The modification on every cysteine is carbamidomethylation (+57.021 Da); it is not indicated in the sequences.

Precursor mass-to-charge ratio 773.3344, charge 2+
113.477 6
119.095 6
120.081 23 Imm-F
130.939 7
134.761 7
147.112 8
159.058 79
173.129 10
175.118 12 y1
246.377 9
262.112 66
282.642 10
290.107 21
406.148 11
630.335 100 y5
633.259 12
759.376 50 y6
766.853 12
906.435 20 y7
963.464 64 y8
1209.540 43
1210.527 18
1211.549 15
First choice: [Acetyl]-MFDM[Oxidation]GFEPQVMR
Match confidence: weak, 45%
Could also be: [Acetyl]-M[Oxidation]FDMGFEPQVMR (weak, 45%)
Protein: Probable ATP-dependent RNA helicase DDX46 (DDX46, Q7L014)
Location: 534-545
Protein's organism: Homo sapiens
Observed mass: 1544.654 Da

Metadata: The sample was prepared from Homo sapiens. The proteins had been digested by trypsin. Acquired with HCD fragmentation.